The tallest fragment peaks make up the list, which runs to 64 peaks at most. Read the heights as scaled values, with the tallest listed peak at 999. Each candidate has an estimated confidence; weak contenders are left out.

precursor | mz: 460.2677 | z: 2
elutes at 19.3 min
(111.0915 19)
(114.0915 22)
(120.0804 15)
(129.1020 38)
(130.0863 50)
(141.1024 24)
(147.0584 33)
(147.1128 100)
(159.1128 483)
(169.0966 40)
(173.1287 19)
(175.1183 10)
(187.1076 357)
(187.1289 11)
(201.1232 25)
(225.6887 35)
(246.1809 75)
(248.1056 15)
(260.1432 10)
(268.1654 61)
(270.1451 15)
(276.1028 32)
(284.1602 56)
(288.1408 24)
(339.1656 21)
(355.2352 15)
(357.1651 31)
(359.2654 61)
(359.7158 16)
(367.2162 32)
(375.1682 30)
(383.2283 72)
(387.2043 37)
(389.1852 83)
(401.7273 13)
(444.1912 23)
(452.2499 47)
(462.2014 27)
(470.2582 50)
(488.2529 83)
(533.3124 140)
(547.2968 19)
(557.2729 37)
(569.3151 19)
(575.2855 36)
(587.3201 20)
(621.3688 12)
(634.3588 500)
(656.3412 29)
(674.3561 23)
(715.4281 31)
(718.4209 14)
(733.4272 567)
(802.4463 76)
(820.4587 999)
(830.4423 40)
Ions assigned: 147.1128 = y1; 246.1809 = y2; 359.2654 = y3; 533.3124 = y4; 634.3588 = y5; 733.4272 = y6; 367.2162 = y6++; 820.4587 = y7; 187.1076 = b2; 674.3561 = b6; 129.1020 = y1-H2O; 130.0863 = y1-NH3; 802.4463 = y7-H2O; 401.7273 = y7-H2O++; 169.0966 = b2-H2O; 268.1654 = b3-H2O; 656.3412 = b6-H2O; 159.1128 = a2; 173.1287 = internal VT-CO; 201.1232 = internal VT; 248.1056 = internal TC[Propionamide]-CO; 276.1028 = internal TC[Propionamide]; 375.1682 = internal VTC[Propionamide]; 387.2043 = internal C[Propionamide]LV; 389.1852 = internal TC[Propionamide]L; 462.2014 = internal SVTC[Propionamide]; 488.2529 = internal VTC[Propionamide]L
Putative peptide: VSVTC[Propionamide]LVK 99%
PTMs: propionamide on C5; Theoretical neutral mass: 918.5208 Da; Precursor mass error: +0.0 ppm; Matched intensity: 84%; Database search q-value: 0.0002

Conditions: Digestion enzyme: trypsin. Instrument: Orbitrap Exploris 240, HCD.